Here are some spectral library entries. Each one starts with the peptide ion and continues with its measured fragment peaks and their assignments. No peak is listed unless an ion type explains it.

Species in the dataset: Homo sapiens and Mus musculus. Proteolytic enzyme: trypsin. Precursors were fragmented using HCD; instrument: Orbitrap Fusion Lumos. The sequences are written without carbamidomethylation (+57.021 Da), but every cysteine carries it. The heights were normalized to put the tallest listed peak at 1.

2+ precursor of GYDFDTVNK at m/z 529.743
147.113 [0.047](y1+) 193.097 [1.000](a2+) 217.082 [0.012](internal DT) 221.092 [0.161](b2+) 235.108 [0.066](internal DF-CO) 243.146 [0.015](y2-H2O+) 244.130 [0.033](y2-NH3+) 261.156 [0.208](y2+) 263.103 [0.033](internal DF) 279.098 [0.044](internal YD)
298.140 [0.016](internal DTV-H2O) 316.151 [0.010](internal DTV) 336.120 [0.144](b3+) 346.140 [0.017](internal FDT-H2O) 360.225 [0.056](y3+) 364.151 [0.020](internal FDT) 378.130 [0.029](internal DFD) 461.273 [0.129](y4+) 479.178 [0.071](internal DFDT) 520.739 [0.030](precursor-H2O++)
558.288 [0.014](y5-H2O+) 559.272 [0.011](y5-NH3+) 576.300 [0.187](y5+) 705.359 [0.014](y6-H2O+) 723.368 [0.330](y6+) 820.384 [0.057](y7-H2O+) 821.370 [0.027](y7-NH3+) 838.395 [0.844](y7+)
Probability correct: 99%

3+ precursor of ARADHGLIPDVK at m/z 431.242
143.118 [0.052](internal GL-CO) 147.113 [0.413](y1+) 171.113 [0.011](internal GL) 183.149 [0.018](internal IP-CO) 185.092 [0.034](internal PD-CO) 195.088 [0.011](internal HG) 211.119 [0.016](b2-NH3+) 211.144 [0.021](internal IP) 213.087 [0.354](internal PD) 228.171 [0.092](y2-H2O+)
229.155 [0.026](y2-NH3+) 229.634 [0.016](y4++) 246.181 [0.811](y2+) 267.133 [0.023](b5-H2O++) 276.138 [0.310](b5++) 284.198 [0.011](internal GLI) 295.644 [0.053](b6-H2O++) 304.649 [1.000](b6++) 308.170 [0.015](internal HGL) 312.156 [0.112](internal PDV)
326.171 [0.084](internal IPD) 352.185 [0.047](b7-H2O++) 361.191 [0.821](b7++) 408.726 [0.012](b8-H2O++) 414.210 [0.269](b4+) 417.733 [0.223](b8++) 425.239 [0.035](precursor-H2O+++) 439.761 [0.011](y8++) 440.251 [0.025](y4-H2O+) 458.261 [0.444](y4+)
523.271 [0.011](a5+) 523.773 [0.115](b10++) 551.269 [0.080](b5+) 553.335 [0.018](y5-H2O+) 571.345 [0.114](y5+) 580.298 [0.014](a6+) 590.280 [0.016](b6-H2O+) 608.290 [0.341](b6+) 684.429 [0.026](y6+) 693.379 [0.130](a7+)
704.350 [0.023](b7-NH3+) 721.374 [0.522](b7+) 741.450 [0.080](y7+) 806.462 [0.158](a8+) 834.457 [0.226](b8+) 1046.536 [0.067](b10+)
Probability correct: 99%

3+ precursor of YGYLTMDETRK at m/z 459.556
147.113 [0.076](y1+) 187.144 [0.082](internal LT-CO) 193.097 [0.500](a2+) 197.129 [0.020](internal LT-H2O) 205.101 [0.083](internal TM-CO) 215.139 [0.115](internal LT) 221.092 [0.351](b2+) 233.096 [0.027](internal TM) 249.160 [0.237](internal YL-CO) 258.151 [0.053](y4-H2O++)
267.156 [0.025](y4++) 277.155 [0.080](internal YL) 303.214 [0.027](y2+) 324.669 [0.039](y5++) 334.176 [0.103](internal GYL) 348.122 [0.031](internal TMD) 378.203 [0.036](internal YLT) 384.156 [0.112](b3+) 390.190 [0.122](y6++) 404.262 [0.170](y3+)
431.708 [0.050](y7-H2O++) 435.224 [0.083](internal GYLT) 440.714 [0.321](y7++) 488.251 [0.055](y8-H2O++) 497.256 [0.338](y8++) 515.296 [0.024](y4-H2O+) 533.305 [0.254](y4+) 569.784 [0.021](y9-H2O++) 578.787 [0.111](y9++) 580.277 [0.033](b5-H2O+)
598.292 [0.079](b5+) 607.298 [0.316](y10++) 630.322 [0.046](y5-H2O+) 631.310 [0.023](y5-NH3+) 648.331 [0.649](y5+) 761.361 [0.039](y6-H2O+) 779.372 [0.576](y6+) 862.409 [0.078](y7-H2O+) 880.419 [1.000](y7+) 975.491 [0.036](y8-H2O+)
993.502 [0.253](y8+)
Probability correct: 99%

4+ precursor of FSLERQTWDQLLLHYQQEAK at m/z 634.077
147.113 [0.130](y1+) 159.092 [0.244](immonium W) 201.123 [0.055](y2-NH3+) 207.113 [0.440](a2+) 218.150 [0.202](y2+) 235.108 [0.275](b2+) 244.093 [0.061](internal DQ) 330.182 [0.053](b3-H2O+) 357.178 [0.052](internal DQL) 452.220 [0.224](y7++)
475.253 [0.039](y4+) 508.762 [0.111](y8++) 565.304 [0.151](y9++) 603.311 [0.067](y5+) 621.846 [0.138](y10++) 676.870 [0.057](y11-H2O++) 677.365 [0.171](y11-NH3++) 685.874 [0.103](y11++) 729.372 [0.215](y17+++) 734.877 [0.045](y12-NH3++)
743.389 [0.310](y12++) 761.393 [0.124](b6+) 766.373 [0.294](y6+) 767.066 [0.574](y18+++) 796.076 [0.624](y19+++) 796.411 [1.000](y19+++ 13C) 836.430 [0.078](y13++) 836.930 [0.093](y13++ 13C) 862.441 [0.141](b7+) 886.955 [0.039](y14++)
903.432 [0.335](y7+) 1016.510 [0.313](y8+) 1020.518 [0.040](y16-NH3++) 1085.040 [0.103](b17-H2O++) 1129.596 [0.151](y9+)
Probability correct: 99%

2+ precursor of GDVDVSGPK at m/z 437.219
145.061 [0.062](a2+) 147.113 [0.027](y1+) 169.097 [0.017](internal VS-H2O) 173.056 [0.101](b2+) 187.108 [0.136](internal VS) 215.103 [0.075](internal DV) 226.155 [0.030](y2-H2O+) 244.129 [0.011](a3+) 244.166 [0.118](y2+) 272.124 [0.030](b3+)
283.177 [0.010](y3-H2O+) 301.187 [0.139](y3+) 351.196 [0.031](y7++) 369.140 [0.016](b4-H2O+) 370.209 [0.020](y4-H2O+) 387.151 [0.028](b4+) 388.219 [0.252](y4+) 428.215 [0.014](precursor-H2O++) 469.276 [0.011](y5-H2O+) 487.288 [0.325](y5+)
584.303 [0.031](y6-H2O+) 585.289 [0.015](y6-NH3+) 602.314 [1.000](y6+) 683.371 [0.011](y7-H2O+) 701.382 [0.446](y7+)
Probability correct: 99%

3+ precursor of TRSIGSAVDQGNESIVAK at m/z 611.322
147.113 [1.000](y1+) 218.150 [0.565](y2+) 317.219 [0.394](y3+) 328.162 [0.073](b3-NH3+) 337.185 [0.067](b7++) 517.336 [0.078](y5+) 602.326 [0.105](b6+) 645.368 [0.175](a7+) 646.375 [0.177](y6+) 673.365 [0.877](b7+)
744.436 [0.106](a8+) 760.419 [0.082](y7+) 772.432 [0.263](b8+) 817.442 [0.376](y8+) 887.457 [0.203](b9+) 928.475 [0.076](y9-NH3+) 1060.522 [0.151](y10+)
Probability correct: 99%